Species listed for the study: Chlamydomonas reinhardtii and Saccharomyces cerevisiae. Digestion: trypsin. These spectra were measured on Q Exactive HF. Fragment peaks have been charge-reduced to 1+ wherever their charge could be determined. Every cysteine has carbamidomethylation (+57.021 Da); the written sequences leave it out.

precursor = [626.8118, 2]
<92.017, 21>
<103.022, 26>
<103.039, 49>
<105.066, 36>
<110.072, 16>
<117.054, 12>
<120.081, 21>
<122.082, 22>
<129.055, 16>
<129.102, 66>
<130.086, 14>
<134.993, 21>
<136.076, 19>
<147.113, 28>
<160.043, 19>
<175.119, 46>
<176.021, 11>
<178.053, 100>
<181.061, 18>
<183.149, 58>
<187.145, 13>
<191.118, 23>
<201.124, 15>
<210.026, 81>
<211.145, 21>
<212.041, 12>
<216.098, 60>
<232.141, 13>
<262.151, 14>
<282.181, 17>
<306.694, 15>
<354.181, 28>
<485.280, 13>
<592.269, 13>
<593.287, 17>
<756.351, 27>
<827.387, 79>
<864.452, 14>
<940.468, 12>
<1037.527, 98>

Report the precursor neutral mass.
Mass (neutral) 1251.609 Da, computed as (m/z − 1.00728) × 2.

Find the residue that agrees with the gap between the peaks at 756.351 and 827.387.
For a gap of 71.036, the match is alanine (A), with residue mass 71.037.

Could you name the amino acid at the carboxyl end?
R (arginine).

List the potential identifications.
SQPIAYTTESR (prob. 99%)

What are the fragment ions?
175.119 -> y1, 262.151 -> y2, 593.287 -> y5, 756.351 -> y6, 827.387 -> y7, 940.468 -> y8, 1037.527 -> y9, 216.098 -> b2, 282.181 -> internal-PIA, 136.076 -> imm(Y)

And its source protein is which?
Protein ECM3 (ECM3, Q99252, Saccharomyces cerevisiae), residues 291 to 301.

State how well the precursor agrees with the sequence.
A theoretical m/z of 626.8120 puts the error at -0.4 ppm.